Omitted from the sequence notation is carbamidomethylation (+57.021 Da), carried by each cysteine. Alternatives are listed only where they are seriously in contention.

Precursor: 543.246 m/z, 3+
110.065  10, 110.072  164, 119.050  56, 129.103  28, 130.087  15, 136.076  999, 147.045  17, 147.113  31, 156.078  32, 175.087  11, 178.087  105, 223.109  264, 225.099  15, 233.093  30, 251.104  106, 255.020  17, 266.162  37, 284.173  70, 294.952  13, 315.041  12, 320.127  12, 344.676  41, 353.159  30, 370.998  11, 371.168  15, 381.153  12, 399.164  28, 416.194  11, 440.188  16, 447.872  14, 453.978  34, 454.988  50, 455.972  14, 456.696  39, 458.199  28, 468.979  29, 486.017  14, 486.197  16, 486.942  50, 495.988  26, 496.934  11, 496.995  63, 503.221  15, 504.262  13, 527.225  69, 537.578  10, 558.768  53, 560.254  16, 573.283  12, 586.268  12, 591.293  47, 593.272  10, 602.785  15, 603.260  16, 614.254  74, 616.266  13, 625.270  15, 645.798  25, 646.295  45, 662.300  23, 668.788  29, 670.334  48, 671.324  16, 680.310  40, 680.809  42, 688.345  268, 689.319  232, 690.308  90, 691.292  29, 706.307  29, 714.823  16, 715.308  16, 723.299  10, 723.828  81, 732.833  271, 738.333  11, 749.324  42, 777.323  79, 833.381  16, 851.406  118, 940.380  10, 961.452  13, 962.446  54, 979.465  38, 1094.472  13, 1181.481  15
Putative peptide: YSSSSHQYPSGYHK
Confidence: 0.99
Not ruled out: none in contention
Modifications: none
Chemical formula: C72H98N20O24
Theoretical neutral mass: 1626.7063 Da
Share of listed intensity explained: 73%
Protein match: Serine/threonine-protein kinase PAK 5 (PAK5, Q9P286)
Residues: 366-379
Taxon: Homo sapiens
Marked peaks: 110.072 = imm. H, 129.103 = y1-H2O, 130.087 = y1-NH3, 136.076 = imm. Y, 147.113 = y1, 223.109 = a2, 225.099 = internal-SH, 233.093 = b2-H2O, 251.104 = b2, 266.162 = y2-H2O, 284.173 = y2, 320.127 = b3-H2O, 344.676 = y6++, 353.159 = internal-SHQ, 399.164 = internal-SSSH, 440.188 = internal-SSHQ, 504.262 = y4, 537.578 = p-NH3+++, 558.768 = y9++, 573.283 = y5-H2O, 591.293 = y5, 593.272 = y10-H2O++, 645.798 = y11++, 670.334 = y6-H2O, 671.324 = y6-NH3, 680.310 = y12-H2O++, 680.809 = y12-NH3++, 688.345 = y6, 689.319 = y12++, 723.828 = y13-H2O++, 732.833 = y13++, 749.324 = a7, 777.323 = b7, 833.381 = y7-H2O, 851.406 = y7, 940.380 = b8, 961.452 = y8-H2O, 962.446 = y8-NH3, 979.465 = y8, 1181.481 = b11

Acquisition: Organism: Homo sapiens. Precursors were fragmented using HCD.